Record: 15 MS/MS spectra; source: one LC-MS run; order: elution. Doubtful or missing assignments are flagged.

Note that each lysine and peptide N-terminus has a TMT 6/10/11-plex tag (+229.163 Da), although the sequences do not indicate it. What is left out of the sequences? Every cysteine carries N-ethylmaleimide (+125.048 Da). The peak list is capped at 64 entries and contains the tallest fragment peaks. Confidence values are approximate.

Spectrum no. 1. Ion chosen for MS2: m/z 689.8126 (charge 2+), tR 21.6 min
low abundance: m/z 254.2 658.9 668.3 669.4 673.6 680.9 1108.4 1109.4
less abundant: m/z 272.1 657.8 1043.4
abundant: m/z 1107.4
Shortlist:
1. NM[Oxidation]MAACDPR | 0.30
2. NMM[Oxidation]AACDPR | 0.30
The doubt is over which residue is modified.
Observed mass: 1377.611 Da
Peaks accounted for, taking the likeliest candidate:
272.1,y2
1107.4,b7
254.2,y2-18
668.3,y5-18
669.4,y5-17
680.9,prec-18^2
1108.4,b7 13C

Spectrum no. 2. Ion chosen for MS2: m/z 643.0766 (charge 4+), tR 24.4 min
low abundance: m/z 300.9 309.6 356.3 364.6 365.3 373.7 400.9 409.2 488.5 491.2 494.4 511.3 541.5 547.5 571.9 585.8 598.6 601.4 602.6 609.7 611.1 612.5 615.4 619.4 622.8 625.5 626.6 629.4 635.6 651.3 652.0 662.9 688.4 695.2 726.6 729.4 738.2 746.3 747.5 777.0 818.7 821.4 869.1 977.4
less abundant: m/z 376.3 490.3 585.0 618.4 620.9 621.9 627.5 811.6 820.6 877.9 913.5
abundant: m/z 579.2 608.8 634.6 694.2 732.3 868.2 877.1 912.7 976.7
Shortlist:
1. QAHDAVNTEECSLAQQNK | 0.99
Observed mass: 2568.277 Da
Peaks accounted for:
376.3,y1
490.3,y2
618.4,y3
746.3,y4
738.2,y17^3
598.6,b9^2
662.9,b10^2
777.0,b11^2
820.6,b12^2
877.1,b13^2
912.7,b14^2
976.7,b15^2
601.4,y3-17
729.4,y4-17
811.6,b12-18^2
491.2,y2 13C
619.4,y3 13C

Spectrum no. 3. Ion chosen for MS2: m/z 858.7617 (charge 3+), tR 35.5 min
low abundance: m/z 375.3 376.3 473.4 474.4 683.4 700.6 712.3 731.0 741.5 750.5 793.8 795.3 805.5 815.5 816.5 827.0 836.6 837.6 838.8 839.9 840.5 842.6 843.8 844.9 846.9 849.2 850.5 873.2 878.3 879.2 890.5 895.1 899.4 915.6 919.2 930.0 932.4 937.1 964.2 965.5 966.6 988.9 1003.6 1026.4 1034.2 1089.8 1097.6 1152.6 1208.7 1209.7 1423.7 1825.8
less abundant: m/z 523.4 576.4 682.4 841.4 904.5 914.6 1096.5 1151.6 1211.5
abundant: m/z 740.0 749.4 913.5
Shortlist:
1. RSQSTTFNPDDMSEPEFK | 0.99
Observed mass: 2573.263 Da
Peaks accounted for:
376.3,y1
523.4,y2
749.4,y4
375.3,y4^2
878.3,y5
965.5,y6
1096.5,y7
1211.5,y8
1423.7,y10
712.3,y10^2
473.4,b2
890.5,b6
1151.6,b8
576.4,b8^2
682.4,b10^2
740.0,b11^2
805.5,b12^2
1825.8,b14
913.5,b14^2
1026.4,b16^2
731.0,b11-18^2
839.9,b13-18^2
904.5,b14-18^2
750.5,y4 13C
966.6,y6 13C
1097.6,y7 13C
1152.6,b8 13C

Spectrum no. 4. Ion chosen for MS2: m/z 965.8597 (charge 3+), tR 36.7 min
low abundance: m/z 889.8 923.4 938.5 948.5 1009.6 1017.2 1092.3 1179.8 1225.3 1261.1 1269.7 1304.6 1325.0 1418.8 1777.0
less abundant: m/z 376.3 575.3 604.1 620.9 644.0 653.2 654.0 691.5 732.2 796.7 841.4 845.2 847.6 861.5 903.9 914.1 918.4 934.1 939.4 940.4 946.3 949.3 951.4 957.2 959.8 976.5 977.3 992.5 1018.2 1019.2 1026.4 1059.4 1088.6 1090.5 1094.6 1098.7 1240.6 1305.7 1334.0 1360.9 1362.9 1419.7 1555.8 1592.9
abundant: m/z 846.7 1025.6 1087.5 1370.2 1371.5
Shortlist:
1. GSLSSAEDRGDASTLEEDLKK | 0.90
Observed mass: 2894.557 Da
Peaks accounted for:
376.3,y1
846.7,y3
1090.5,y5
796.7,y10^2
1018.2,y14^2
1305.7,y20^2
861.5,b7
976.5,b8
1304.6,b11
653.2,b11^2
903.9,b16^2
1025.6,b18^2
1261.1,b20^2
644.0,b11-18^2
948.5,a8
732.2,b13^2 or b6
847.6,y3 13C

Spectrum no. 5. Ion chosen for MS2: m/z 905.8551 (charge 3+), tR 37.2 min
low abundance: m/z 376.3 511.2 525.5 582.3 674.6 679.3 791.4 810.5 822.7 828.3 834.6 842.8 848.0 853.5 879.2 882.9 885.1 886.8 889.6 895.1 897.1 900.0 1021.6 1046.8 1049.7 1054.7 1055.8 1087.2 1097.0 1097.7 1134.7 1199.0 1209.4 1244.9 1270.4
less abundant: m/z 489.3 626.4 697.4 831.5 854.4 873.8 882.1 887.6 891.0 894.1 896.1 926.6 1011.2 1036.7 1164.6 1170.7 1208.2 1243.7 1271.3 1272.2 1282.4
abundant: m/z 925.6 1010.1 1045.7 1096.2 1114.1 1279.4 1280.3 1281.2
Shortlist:
1. ASHTAPQVLFSHREPPLELK | 0.99
Observed mass: 2714.543 Da
Peaks accounted for:
376.3,y1
489.3,y2
925.6,y6
1054.7,y7
674.6,y9^2
791.4,y11^2
848.0,y12^2
1010.1,y15^2
1045.7,y16^2
1096.2,y17^2
1164.6,y18^2
1208.2,y19^2
525.5,b3
626.4,b4
697.4,b5
1021.6,b8
1134.7,b9
831.5,b13^2
896.1,b14^2
1049.7,b17^2
1114.1,b18^2
1170.7,b19^2
810.5,y5-18
679.3,b5-18
1036.7,y7-18 or y16-18^2
900.0,prec-18^3
926.6,y6 13C
1055.8,y7 13C

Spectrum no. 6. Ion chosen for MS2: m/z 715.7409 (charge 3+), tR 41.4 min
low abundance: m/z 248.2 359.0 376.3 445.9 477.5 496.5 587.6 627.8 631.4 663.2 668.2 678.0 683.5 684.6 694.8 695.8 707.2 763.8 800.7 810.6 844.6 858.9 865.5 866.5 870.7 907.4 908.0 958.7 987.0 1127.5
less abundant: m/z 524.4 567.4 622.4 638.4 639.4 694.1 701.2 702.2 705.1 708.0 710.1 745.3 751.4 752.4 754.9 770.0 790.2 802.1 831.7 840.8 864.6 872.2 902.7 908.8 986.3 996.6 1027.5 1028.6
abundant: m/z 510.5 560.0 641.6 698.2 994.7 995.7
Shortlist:
1. KESSEVYLLATQYR | 0.99
Observed mass: 2144.201 Da
Peaks accounted for:
567.4,y4
638.4,y5
751.4,y6
376.3,y6^2
864.6,y7
1027.5,y8
587.6,b1
359.0,b2^2
445.9,b4^2
510.5,b5^2
560.0,b6^2
641.6,b7^2
698.2,b8^2
754.9,b9^2
790.2,b10^2
840.8,b11^2
986.3,b13^2
831.7,b11-18^2
710.1,prec-18^3
639.4,y5 13C
752.4,y6 13C
865.5,y7 13C
1028.6,y8 13C

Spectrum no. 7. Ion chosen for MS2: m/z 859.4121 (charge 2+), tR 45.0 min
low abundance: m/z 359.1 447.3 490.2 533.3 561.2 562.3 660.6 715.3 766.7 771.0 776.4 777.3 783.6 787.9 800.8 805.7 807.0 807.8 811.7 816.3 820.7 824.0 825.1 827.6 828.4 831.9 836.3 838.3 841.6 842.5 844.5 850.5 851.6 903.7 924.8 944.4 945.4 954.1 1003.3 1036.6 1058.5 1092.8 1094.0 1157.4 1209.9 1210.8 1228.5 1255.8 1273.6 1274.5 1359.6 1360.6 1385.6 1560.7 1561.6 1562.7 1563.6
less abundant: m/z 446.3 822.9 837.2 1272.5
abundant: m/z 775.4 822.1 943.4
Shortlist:
1. EMAVDCPGDLGTR | 0.99
Observed mass: 1716.810 Da
Peaks accounted for:
446.3,y4
715.3,y7
943.4,y8
1058.5,y9
1228.5,y11
1359.6,y12
359.1,b1
490.2,b2
775.4,b5
1003.3,b6
1272.5,b9
1385.6,b10
533.3,a3
561.2,y5 or b3
850.5,prec-18^2
447.3,y4 13C
776.4,b5 13C
944.4,y8 13C
1273.6,b9 13C
1360.6,y12 13C

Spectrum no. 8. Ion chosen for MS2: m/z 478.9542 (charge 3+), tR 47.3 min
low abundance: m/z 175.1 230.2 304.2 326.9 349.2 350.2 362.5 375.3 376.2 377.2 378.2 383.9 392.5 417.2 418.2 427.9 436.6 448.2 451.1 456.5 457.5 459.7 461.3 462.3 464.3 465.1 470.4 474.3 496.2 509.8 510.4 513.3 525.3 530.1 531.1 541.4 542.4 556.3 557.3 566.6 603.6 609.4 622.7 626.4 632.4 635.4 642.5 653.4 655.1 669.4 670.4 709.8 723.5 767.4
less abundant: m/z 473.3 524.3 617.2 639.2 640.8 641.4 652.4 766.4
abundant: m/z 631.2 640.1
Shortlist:
1. FFQPLRLER | 0.99
Observed mass: 1433.841 Da
Peaks accounted for:
175.1,y1
417.2,y3
530.1,y8^2
377.2,b1
524.3,b2
652.4,b3
375.3,b4^2
509.8,b6^2
631.2,b8^2
556.3,y4-17
766.4,y6-17
635.4,b3-17
349.2,a1
473.3,prec-18^3
378.2,b1 13C
418.2,y3 13C
653.4,b3 13C

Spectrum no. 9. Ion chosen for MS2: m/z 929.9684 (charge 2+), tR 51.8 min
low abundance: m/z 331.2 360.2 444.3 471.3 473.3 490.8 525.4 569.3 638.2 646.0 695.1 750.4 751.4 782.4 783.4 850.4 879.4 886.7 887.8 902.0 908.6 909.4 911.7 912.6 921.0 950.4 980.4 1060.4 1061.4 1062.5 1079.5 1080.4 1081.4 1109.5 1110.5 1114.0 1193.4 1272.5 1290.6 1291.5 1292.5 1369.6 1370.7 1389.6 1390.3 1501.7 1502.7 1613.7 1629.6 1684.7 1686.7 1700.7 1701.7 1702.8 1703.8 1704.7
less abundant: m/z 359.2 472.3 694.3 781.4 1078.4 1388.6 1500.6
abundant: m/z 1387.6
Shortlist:
1. ELPPDQAEYCIAR | 0.99
Observed mass: 1857.922 Da
Peaks accounted for:
750.4,y5
950.4,y7
1078.4,y8
1193.4,y9
1290.6,y10
1387.6,y11
694.3,y11^2
472.3,b2
781.4,b5
909.4,b6
980.4,b7
1109.5,b8
1684.7,b12
1060.4,y8-18
1369.6,y11-18
331.2,a1
444.3,a2
359.2,b1 or y3
1500.6,b10 or y12
921.0,prec-18^2
473.3,b2 13C
751.4,y5 13C
782.4,b5 13C
1079.5,y8 13C
1110.5,b8 13C
1291.5,y10 13C
1370.7,y11-18 13C
1388.6,y11 13C

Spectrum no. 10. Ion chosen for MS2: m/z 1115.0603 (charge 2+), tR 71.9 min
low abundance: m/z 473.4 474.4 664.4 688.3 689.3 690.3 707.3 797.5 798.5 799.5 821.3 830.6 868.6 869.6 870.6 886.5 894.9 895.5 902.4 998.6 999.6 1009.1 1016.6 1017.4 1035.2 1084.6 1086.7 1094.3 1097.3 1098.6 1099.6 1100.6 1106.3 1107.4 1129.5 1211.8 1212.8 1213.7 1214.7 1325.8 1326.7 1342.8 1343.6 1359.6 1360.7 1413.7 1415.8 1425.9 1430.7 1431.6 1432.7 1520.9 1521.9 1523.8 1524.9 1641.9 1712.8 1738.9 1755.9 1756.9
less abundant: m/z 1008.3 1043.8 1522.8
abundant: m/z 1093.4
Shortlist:
1. DATEIQNIQIADGDICR | 0.60
Observed mass: 2228.106 Da
Peaks accounted for:
688.3,y5
1712.8,y14
1098.6,y9-17
869.6,b6-18
1086.7,a8
1106.3,prec-18^2
870.6,b6-18 13C

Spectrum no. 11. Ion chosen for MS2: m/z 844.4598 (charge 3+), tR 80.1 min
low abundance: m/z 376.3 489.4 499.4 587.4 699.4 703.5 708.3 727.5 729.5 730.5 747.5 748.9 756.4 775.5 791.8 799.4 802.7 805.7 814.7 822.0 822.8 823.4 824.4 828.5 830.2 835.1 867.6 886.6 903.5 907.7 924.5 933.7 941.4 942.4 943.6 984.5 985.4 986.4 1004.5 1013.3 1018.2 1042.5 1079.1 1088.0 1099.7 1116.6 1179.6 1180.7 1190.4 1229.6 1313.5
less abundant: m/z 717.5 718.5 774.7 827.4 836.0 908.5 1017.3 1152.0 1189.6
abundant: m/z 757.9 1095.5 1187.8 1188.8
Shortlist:
1. LGVCAGESSAWGSVRPLMK | 0.99
Observed mass: 2530.358 Da
Peaks accounted for:
376.3,y1
717.5,y4
1116.6,y8
774.7,y12^2
867.6,y14^2
1017.3,y16^2
1095.5,y18^2
499.4,b3
727.5,b4
984.5,b7
1229.6,b10
708.3,b11^2
1013.3,b17^2
1042.5,y7-17
1099.7,y8-17
827.4,a6
830.2,b14^2 or y13-18^2
985.4,b7 13C

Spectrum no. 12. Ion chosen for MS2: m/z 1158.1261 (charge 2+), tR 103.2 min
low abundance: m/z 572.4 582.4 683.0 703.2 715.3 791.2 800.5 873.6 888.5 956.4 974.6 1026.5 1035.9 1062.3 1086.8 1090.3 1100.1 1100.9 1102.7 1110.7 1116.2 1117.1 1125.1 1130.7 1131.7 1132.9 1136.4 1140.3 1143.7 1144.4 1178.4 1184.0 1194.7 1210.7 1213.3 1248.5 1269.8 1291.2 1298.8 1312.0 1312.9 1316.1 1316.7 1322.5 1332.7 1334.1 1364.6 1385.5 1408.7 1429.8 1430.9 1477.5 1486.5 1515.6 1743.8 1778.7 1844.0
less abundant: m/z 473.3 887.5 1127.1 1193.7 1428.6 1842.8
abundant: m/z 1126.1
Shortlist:
1. APLAFASPPGCM[Oxidation]VMVPK | 0.80
2. APLAFASPPGCMVM[Oxidation]VPK | 0.10
The doubt is over which residue is modified.
Observed mass: 2314.238 Da
Peaks accounted for, taking the likeliest candidate:
473.3,y2
572.4,y3
1428.6,y10
1515.6,y11
582.4,b4
800.5,b6
887.5,b7
1743.8,b14
1842.8,b15
1110.7,a10
888.5,b7 13C
1844.0,b15 13C

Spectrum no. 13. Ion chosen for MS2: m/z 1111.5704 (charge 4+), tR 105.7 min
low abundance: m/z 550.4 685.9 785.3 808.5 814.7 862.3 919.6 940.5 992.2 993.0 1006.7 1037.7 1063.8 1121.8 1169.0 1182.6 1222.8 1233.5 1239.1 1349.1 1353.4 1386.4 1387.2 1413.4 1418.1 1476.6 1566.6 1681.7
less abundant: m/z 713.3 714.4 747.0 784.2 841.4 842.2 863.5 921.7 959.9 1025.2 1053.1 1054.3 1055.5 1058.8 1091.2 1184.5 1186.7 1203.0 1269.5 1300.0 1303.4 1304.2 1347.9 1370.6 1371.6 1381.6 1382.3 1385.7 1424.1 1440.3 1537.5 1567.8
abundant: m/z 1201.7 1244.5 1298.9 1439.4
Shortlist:
1. HNDVIPTMAQGVTEYKESFGVDPVTSQNVQYFLDR | 0.99
Observed mass: 4442.252 Da
Peaks accounted for:
550.4,y4
713.3,y5
841.4,y6
940.5,y7
1182.6,y9
1269.5,y10
1370.6,y11
685.9,y11^2
1566.6,y13
1681.7,y14
919.6,y16^2
1476.6,y23^2
808.5,b5
1006.7,b7
747.0,b12^2
862.3,b14^2
1186.7,b17^2
1303.4,b19^2
1381.6,b21^2
921.7,b21^3
1439.4,b22^2
1537.5,b24^2
1201.7,b29^3
1244.5,b30^3
1298.9,b31^3
1347.9,b32^3
1385.7,b33^3
1371.6,y11 13C

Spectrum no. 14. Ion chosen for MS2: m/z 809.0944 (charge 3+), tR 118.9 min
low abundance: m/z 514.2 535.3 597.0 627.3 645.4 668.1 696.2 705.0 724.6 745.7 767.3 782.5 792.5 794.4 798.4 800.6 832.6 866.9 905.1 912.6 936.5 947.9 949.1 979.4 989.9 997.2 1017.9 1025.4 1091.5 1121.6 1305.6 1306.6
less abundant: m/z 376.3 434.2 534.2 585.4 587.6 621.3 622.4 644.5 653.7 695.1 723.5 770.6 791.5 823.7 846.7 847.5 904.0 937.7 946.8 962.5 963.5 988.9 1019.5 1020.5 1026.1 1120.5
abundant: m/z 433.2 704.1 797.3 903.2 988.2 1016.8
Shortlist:
1. MVNSGMLETITGCISTGK | 0.90
Observed mass: 2424.261 Da
Peaks accounted for:
376.3,y1
433.2,y2
534.2,y3
621.3,y4
962.5,y6
1019.5,y7
1120.5,y8
668.1,y10^2
1091.5,b8
597.0,b9^2
1305.6,b10
704.1,b11^2
846.7,b13^2
903.2,b14^2
946.8,b15^2
997.2,b16^2
1025.4,b17^2
644.5,b10-18^2
988.2,b16-18^2
723.5,b12-18^2 or y11-18^2
434.2,y2 13C
535.3,y3 13C
1020.5,y7 13C
1121.6,y8 13C
1306.6,b10 13C

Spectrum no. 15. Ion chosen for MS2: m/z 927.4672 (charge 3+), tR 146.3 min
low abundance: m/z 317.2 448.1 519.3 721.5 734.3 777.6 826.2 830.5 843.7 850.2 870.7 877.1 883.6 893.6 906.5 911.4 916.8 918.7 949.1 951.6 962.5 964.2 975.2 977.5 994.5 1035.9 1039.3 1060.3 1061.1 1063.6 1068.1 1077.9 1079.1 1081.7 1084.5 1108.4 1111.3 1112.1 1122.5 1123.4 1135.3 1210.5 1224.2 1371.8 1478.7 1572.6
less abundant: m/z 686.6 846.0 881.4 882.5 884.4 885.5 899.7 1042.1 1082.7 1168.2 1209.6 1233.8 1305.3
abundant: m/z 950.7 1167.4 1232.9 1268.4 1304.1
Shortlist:
1. ACGANLPENFSISQIFSQAMAAR | 0.90
Observed mass: 2779.380 Da
Peaks accounted for:
317.2,y3
448.1,y4
519.3,y5
734.3,y7
881.4,y8
994.5,y9
1209.6,y11
949.1,y17^2
884.4,b6
1371.8,b10
686.6,b10^2
950.7,b15^2
1167.4,b19^2
1232.9,b20^2
1268.4,b21^2
1304.1,b22^2
977.5,y9-17
777.6,b12-18^2
885.5,b6 13C
1210.5,y11 13C

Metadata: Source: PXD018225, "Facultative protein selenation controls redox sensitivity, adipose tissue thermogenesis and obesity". The sample is from Mus musculus. The study developed a mass spectrometric method to detect selenium incorporated into proteins in place of sulfur, focusing on thermogenic adipose tissue in mice. It examined facultative selenocysteine incorporation at cysteine sites such as UCP1 C253 and the effect of dietary selenium supplementation. Digestion: trypsin. The peptide ions were fragmented by CID; the mass spectrometer was LTQ Orbitrap Velos. The fragment scans are low resolution (about ±0.5 m/z).